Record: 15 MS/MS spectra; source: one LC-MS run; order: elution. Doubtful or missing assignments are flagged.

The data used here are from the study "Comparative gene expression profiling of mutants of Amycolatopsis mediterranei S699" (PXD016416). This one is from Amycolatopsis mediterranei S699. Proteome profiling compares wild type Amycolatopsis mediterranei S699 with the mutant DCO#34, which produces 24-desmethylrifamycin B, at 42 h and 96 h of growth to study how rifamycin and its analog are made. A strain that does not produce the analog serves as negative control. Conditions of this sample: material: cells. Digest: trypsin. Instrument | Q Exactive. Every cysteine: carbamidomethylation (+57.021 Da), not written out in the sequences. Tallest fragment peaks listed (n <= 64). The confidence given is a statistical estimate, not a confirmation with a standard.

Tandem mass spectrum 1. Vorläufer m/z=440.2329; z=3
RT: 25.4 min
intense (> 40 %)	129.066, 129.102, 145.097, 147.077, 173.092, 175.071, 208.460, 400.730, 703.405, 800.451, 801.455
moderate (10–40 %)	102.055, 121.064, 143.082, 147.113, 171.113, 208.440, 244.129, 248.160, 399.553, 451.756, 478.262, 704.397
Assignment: SSTAATPPKTETK 0.90
Bond coverage: 5 of 12
Species: Amycolatopsis mediterranei
Identified fragments: 147.113 y1 | 248.160 y2 | 703.405 y6 | 800.451 y7 | 400.730 y7^2 | 175.071 b2 | 129.102 y1-H2O | 478.262 y9-NH3^2 | 147.077 a2 | 143.082 int. AA | 145.097 int. TA-CO | 173.092 int. TA | 244.129 int. TAA | 102.055 Imm-E

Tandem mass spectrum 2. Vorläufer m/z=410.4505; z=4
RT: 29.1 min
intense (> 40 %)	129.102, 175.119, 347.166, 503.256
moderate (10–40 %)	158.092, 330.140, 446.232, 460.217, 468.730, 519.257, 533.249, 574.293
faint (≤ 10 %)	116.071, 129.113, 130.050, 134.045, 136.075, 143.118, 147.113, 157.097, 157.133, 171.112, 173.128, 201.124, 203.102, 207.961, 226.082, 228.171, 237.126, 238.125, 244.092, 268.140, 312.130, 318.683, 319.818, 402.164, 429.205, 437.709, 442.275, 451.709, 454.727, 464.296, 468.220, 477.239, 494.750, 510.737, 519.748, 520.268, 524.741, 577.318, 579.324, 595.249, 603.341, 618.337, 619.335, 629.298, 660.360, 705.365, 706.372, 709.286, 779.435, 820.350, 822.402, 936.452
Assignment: VKVHDENNEAGVGDR 0.98
Bond coverage: 10 of 14
Species: Amycolatopsis mediterranei
Identified fragments: 175.119 y1 | 347.166 y3 | 446.232 y4 | 503.256 y5 | 574.293 y6 | 228.171 b2 | 464.296 b4 | 579.324 b5 | 822.402 b7 | 936.452 b8 | 468.730 b8^2 | 533.249 b9^2 | 158.092 y1-NH3 | 330.140 y3-NH3 | 429.205 y4-NH3 | 460.217 b8-NH3^2 | 524.741 b9-NH3^2 | 129.102 int. GV-CO | 157.097 int. GV | 226.082 int. EN-H2O | 244.092 int. EN | 129.113 Imm-R

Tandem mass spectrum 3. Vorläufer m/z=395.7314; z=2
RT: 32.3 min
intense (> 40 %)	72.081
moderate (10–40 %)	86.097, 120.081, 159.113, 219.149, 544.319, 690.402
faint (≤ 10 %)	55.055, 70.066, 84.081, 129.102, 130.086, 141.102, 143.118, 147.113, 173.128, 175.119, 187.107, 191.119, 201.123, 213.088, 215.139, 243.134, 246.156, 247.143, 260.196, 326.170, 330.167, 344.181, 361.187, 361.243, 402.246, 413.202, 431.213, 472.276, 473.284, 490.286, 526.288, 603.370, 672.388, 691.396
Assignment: VFAANLR 0.98
Bond coverage: 4 of 6
Species: Amycolatopsis mediterranei
Identified fragments: 175.119 y1 | 402.246 y3 | 473.284 y4 | 544.319 y5 | 247.143 b2 | 219.149 a2 | 72.081 Imm-V | 86.097 Imm-L/I | 120.081 Imm-F
Probably co-isolated: VSIETLK (2+, m/z 395.24): 147.113 y1 | 187.107 b2 | 260.196 y2 | 361.243 y3 | 490.286 y4 | 603.370 y5 | 690.402 y6

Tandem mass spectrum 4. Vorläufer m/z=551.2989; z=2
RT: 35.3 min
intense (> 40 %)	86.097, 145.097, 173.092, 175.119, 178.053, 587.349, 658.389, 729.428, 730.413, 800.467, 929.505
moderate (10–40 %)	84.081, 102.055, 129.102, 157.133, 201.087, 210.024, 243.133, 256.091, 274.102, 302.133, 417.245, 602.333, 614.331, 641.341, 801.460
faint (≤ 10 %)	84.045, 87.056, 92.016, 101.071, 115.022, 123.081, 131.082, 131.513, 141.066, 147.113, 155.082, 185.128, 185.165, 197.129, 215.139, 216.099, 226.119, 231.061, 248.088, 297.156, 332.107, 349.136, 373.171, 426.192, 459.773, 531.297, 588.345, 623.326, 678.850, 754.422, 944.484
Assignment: TAEAAAGLLER 0.99
Bond coverage: 7 of 10
Species: Amycolatopsis mediterranei
Identified fragments: 175.119 y1 | 417.245 y3 | 587.349 y5 | 658.389 y6 | 729.428 y7 | 800.467 y8 | 929.505 y9 | 173.092 b2 | 302.133 b3 | 373.171 b4 | 155.082 b2-H2O | 426.192 b5-H2O | 145.097 a2 | 201.087 int. AE | 215.139 int. LE-CO | 243.133 int. LE | 84.045 Imm-E-H2O | 86.097 Imm-L/I | 102.055 Imm-E

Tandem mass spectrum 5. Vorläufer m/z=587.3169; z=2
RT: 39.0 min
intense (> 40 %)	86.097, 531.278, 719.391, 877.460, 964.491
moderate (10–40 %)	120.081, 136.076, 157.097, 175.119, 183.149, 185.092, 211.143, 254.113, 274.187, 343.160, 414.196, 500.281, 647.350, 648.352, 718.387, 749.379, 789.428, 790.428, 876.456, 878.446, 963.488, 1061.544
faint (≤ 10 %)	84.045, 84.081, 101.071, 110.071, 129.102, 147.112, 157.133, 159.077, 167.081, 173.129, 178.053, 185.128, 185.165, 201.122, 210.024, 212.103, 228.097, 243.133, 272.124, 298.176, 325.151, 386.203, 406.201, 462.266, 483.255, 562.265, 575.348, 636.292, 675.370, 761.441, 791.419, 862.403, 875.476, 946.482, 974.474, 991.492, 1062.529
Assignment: LPSSAAFPEVR 0.99
Bond coverage: 8 of 10
Species: Amycolatopsis mediterranei
Identified fragments: 175.119 y1 | 274.187 y2 | 500.281 y4 | 647.350 y5 | 718.387 y6 | 789.428 y7 | 876.456 y8 | 963.488 y9 | 211.143 b2 | 298.176 b3 | 386.203 y3-NH3 | 483.255 y4-NH3 | 183.149 a2 | 254.113 int. PSS-H2O | 272.124 int. PSS | 343.160 int. PSSA | 414.196 int. PSSAA | 84.045 Imm-E-H2O | 86.097 Imm-L/I | 120.081 Imm-F

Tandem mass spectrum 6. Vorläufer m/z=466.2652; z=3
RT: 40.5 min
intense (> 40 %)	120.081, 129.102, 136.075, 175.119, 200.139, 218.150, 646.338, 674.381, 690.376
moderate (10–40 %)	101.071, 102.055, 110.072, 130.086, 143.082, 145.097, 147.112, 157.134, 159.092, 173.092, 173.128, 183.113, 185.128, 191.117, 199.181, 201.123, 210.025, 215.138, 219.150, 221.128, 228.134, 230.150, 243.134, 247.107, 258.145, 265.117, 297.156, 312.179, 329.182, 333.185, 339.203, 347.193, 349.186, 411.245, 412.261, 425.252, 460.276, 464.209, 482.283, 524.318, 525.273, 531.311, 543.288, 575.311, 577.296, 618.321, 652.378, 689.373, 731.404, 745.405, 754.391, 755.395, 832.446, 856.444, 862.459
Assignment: NLKPAQVDALEAK 0.99
Bond coverage: 9 of 12
Species: Amycolatopsis mediterranei
Identified fragments: 147.112 y1 | 218.150 y2 | 347.193 y3 | 460.276 y4 | 531.311 y5 | 646.338 y6 | 745.405 y7 | 228.134 b2 | 524.318 b5 | 652.378 b6 | 129.102 y1-H2O | 130.086 y1-NH3 | 201.123 y2-NH3 | 329.182 y3-H2O | 856.444 y8-NH3 | 339.203 b3-NH3 | 200.139 a2 | 297.156 int. PAQ | 425.252 int. KPAQ | 101.071 Imm-Q | 102.055 Imm-E

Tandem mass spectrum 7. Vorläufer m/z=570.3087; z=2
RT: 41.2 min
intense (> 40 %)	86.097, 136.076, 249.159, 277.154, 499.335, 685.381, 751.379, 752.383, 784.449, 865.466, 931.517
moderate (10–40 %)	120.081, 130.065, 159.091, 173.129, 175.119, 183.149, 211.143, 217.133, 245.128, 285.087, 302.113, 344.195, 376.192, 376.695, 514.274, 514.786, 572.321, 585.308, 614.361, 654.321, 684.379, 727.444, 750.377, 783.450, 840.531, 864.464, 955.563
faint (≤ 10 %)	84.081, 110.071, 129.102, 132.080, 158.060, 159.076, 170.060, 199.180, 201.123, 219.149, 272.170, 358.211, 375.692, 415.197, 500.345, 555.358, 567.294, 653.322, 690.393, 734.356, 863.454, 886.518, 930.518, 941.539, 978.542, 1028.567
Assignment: YILPSYVER 0.99
Bond coverage: 4 of 8
Species: Amycolatopsis mediterranei
Identified fragments: 175.119 y1 | 653.322 y5 | 750.377 y6 | 375.692 y6^2 | 863.454 y7 | 277.154 b2 | 249.159 a2 | 86.097 Imm-L/I | 136.076 Imm-Y

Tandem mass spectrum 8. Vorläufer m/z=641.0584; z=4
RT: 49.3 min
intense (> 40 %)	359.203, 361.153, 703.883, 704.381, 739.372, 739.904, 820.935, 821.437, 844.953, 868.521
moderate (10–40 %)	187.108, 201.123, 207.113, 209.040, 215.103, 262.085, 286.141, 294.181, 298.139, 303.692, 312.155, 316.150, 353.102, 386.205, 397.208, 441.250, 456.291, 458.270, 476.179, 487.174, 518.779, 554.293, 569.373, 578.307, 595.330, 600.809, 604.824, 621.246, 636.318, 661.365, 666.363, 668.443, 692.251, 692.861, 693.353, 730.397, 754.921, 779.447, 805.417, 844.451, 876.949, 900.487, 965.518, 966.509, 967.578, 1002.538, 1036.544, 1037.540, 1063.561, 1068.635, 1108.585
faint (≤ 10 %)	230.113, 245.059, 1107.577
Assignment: M[+15.9949]NVDTDTQYAFTRPIVDHFFK 0.99
Bond coverage: 10 of 20
Species: Amycolatopsis mediterranei
Identified fragments: 294.181 y2 | 441.250 y3 | 578.307 y4 | 1002.538 y8 | 703.883 y11^2 | 820.935 y13^2 | 262.085 b2 | 361.153 b3 | 476.179 b4 | 692.251 b6 | 730.397 y12-H2O^2 | 245.059 b2-NH3 | 298.139 int. VDT-H2O | 316.150 int. VDT | 704.381 y11^2 M+1 | 821.437 y13^2 M+1

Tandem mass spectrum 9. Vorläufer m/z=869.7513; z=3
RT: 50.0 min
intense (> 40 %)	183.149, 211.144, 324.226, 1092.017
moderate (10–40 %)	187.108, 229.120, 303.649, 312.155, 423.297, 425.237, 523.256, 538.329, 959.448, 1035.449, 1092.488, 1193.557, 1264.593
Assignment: DVPIIVDNEANYAAYGEHLYGAGR 0.90
Bond coverage: 7 of 23
Species: Amycolatopsis mediterranei
Identified fragments: 523.256 y5 | 959.448 y9 | 1193.557 y11 | 1264.593 y12 | 1035.449 y19^2 | 1092.017 y20^2 | 312.155 b3 | 425.237 b4 | 538.329 b5 | 187.108 a2 | 324.226 int. PII

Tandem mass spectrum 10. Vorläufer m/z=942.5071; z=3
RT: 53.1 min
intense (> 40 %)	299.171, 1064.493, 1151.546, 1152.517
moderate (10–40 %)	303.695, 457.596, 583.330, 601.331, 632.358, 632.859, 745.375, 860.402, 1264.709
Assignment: AINAASGNRPLVVLANLSGFDGSPESLR 0.90
Bond coverage: 7 of 27
Species: Amycolatopsis mediterranei
Identified fragments: 601.331 y5 | 745.375 y7 | 860.402 y8 | 1064.493 y10 | 1151.546 y11 | 299.171 b3 | 632.358 b13^2 | 583.330 y5-H2O | 632.859 b13^2 M+1

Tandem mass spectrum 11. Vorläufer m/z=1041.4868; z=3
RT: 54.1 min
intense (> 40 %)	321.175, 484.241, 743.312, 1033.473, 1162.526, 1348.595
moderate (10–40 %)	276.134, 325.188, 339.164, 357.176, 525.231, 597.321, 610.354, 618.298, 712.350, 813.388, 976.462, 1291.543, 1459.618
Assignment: EVQADAEPLNSVVFFQGEEGYTDLYSSK 0.90
Bond coverage: 12 of 27
Species: Amycolatopsis mediterranei
Identified fragments: 321.175 y3 | 484.241 y4 | 597.321 y5 | 712.350 y6 | 813.388 y7 | 976.462 y8 | 1033.473 y9 | 1162.526 y10 | 1291.543 y11 | 1348.595 y12 | 357.176 b3 | 743.312 b7 | 1459.618 y13-NH3 | 339.164 b3-H2O | 525.231 b5-H2O | 276.134 int. FQ | 325.188 int. PLN | 610.354 int. PLNSVV

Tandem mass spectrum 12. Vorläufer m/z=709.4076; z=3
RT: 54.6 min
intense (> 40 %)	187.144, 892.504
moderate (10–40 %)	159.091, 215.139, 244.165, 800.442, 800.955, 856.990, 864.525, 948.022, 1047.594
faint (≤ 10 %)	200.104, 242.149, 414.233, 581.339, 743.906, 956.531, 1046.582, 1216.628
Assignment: TLQALIDAGHEIALVVTHPK 0.90
Bond coverage: 8 of 19
Species: Amycolatopsis mediterranei
Identified fragments: 244.165 y2 | 581.339 y5 | 864.525 y8 | 743.906 y14^2 | 800.442 y15^2 | 856.990 y16^2 | 892.504 y17^2 | 956.531 y18^2 | 215.139 b2 | 414.233 b4 | 948.022 y18-NH3^2 | 187.144 a2 | 200.104 int. QA | 242.149 int. LQ

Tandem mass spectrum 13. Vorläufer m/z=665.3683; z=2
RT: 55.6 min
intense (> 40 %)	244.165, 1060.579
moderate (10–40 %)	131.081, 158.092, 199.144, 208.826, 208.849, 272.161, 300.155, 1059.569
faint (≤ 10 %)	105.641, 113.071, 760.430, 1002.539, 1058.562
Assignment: SLAGMRGLVSNPK 0.60
Identified fragments: 244.165 y2 | 1058.562 y10 | 272.161 b3 | 300.155 b6-NH3^2

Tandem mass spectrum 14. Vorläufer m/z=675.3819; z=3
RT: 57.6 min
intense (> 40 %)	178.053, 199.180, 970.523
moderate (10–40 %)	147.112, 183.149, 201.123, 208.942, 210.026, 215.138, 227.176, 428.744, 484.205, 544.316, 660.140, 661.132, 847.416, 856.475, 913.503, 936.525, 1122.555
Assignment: IILTTDVANLGGPGDIVEVK 0.90
Bond coverage: 5 of 19
Species: Amycolatopsis mediterranei
Identified fragments: 147.112 y1 | 856.475 y8 | 428.744 y8^2 | 913.503 y9 | 970.523 y10 | 227.176 b2 | 199.180 a2 | 215.138 int. LT

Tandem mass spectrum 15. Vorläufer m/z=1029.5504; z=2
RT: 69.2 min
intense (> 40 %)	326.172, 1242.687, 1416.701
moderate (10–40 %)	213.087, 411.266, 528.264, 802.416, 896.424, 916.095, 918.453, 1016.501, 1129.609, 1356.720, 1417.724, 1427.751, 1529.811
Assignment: IAEGFLANPVIEQWTITR 0.60
Identified fragments: 1242.687 y10 | 1356.720 y11 | 1427.751 y12